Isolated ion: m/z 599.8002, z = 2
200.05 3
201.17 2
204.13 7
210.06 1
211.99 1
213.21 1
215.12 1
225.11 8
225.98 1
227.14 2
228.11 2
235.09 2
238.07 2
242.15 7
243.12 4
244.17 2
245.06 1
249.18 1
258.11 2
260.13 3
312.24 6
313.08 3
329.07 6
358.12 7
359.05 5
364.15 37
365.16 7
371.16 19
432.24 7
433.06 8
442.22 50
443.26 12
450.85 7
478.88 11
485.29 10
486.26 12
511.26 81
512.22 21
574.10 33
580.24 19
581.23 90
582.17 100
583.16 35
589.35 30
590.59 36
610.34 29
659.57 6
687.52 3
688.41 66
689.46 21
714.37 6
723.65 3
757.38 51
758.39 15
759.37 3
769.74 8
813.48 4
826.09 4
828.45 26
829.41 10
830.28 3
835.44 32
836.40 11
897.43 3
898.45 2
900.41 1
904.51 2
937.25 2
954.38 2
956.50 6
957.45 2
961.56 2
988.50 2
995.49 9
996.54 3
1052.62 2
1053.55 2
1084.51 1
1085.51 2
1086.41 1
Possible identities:
1. (ac)-SIQAFVFC(cam)GK (confidence 99%)
Modifications: acetylation on the N-terminus and carbamidomethylation on C8
Chemical formula: C55H83N13O15S
Calculated monoisotopic mass: 1197.5852 Da
Precursor mass error: +0.5 ppm
Share of listed intensity explained: 58%
Protein match: Translation initiation factor eIF2B subunit gamma (GCD1, P09032)
Residues: 2-11
Precursor neutral mass: 1197.586 Da
Residues whose order the peaks leave open: S1-I2, G9-K10
Annotated peaks: 204.13 (y2); 225.11 (b2-H2O); 243.12 (b2); 364.15 (y3); 365.16 (y3 iso1); 371.16 (b3); 442.22 (b4); 443.26 (b4 iso1); 478.88 (y8++); 511.26 (y4); 512.22 (y4 iso1); 589.35 (b5); 590.59 (p-H2O++); 610.34 (y5); 688.41 (b6); 689.46 (b6 iso1); 757.38 (y6); 758.39 (y6 iso1); 828.45 (y7); 829.41 (y7 iso1); 835.44 (b7); 836.40 (b7 iso1); 956.50 (y8); 957.45 (y8 iso1); 995.49 (b8); 996.54 (b8 iso1)

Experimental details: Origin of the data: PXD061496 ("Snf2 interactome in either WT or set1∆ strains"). Organism: Saccharomyces cerevisiae. The sample: material: Snf2-GFP affinity purification; extract: GFP nanobody pull-down, in-gel trypsin digest. The peptides result from digestion with trypsin. MS used: Orbitrap Fusion. Fragment masses are of low resolution, good to about 0.5 m/z.